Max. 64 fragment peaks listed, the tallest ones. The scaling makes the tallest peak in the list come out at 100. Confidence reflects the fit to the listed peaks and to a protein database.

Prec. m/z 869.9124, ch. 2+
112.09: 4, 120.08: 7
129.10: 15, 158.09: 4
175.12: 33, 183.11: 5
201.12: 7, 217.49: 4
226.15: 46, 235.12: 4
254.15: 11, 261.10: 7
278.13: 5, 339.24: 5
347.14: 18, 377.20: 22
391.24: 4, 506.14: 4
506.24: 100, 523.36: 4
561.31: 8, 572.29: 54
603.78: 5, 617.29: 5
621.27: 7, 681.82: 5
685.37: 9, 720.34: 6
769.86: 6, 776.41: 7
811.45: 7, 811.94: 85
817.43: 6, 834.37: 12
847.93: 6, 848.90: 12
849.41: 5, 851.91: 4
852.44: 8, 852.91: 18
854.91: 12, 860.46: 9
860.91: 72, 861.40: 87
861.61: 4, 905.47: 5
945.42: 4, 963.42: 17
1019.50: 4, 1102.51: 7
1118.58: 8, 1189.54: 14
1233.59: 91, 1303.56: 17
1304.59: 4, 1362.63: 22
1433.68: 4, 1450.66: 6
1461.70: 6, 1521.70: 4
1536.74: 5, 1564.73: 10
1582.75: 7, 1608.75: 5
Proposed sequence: ISAFNSRENVDEVCR (prob. 99%)
PTMs: none
Molecular formula: C71H115N23O26S
Precursor error: -0.1 ppm
Matched intensity: 62%
Bond coverage: 10 of 14
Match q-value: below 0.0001
Protein match: LL-diaminopimelate aminotransferase (Amuc_1185, B2URC5)
Protein positions: 509-523
Species: Akkermansia muciniphila
Neutral mass: 1737.810 Da
Residues the ladder does not order: I1-S2, A3-N5, S6-R7
Annotation: {"175.12": "y1 +R", "278.13": "y2 +C", "377.20": "y3 +V", "506.24": "y4 +E", "621.27": "y5 +D", "720.34": "y6 +V", "834.37": "y7 +N", "963.42": "y8 +E", "603.78": "y10(2+) +SR", "769.86": "y13(2+) +AFN", "201.12": "b2 +IS", "776.41": "b7", "1019.50": "b9 +EN", "1118.58": "b10 +V", "1233.59": "b11 +D", "617.29": "b11(2+)", "1362.63": "b12 +E", "681.82": "b12(2+)", "1461.70": "b13 +V", "1564.73": "b14 +C", "158.09": "y1-NH3", "261.10": "y2-NH3", "945.42": "y8-H2O", "1102.51": "y9-NH3", "1189.54": "y10-NH3", "1303.56": "y11-NH3", "1450.66": "y12-NH3", "183.11": "b2-H2O", "254.15": "b3-H2O", "860.91": "precursor-H2O(2+)", "861.40": "precursor-NH3(2+)", "112.09": "imm. R-NH3", "120.08": "imm. F"}

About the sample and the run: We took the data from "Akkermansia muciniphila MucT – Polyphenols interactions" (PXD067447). Taxonomy: Akkermansia muciniphila ATCC BAA-835. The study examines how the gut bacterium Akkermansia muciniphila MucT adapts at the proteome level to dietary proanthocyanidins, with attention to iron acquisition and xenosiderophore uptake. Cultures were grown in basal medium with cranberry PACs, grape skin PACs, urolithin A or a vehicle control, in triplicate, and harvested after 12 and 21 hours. Experimental condition: strain: MucT (ATCC BAA-835); material: cells; medium: basal medium; treatment: vehicle control; time: 21 h. Proteolysis: trypsin. Recorded with HCD fragmentation (instrument: Orbitrap Exploris 480).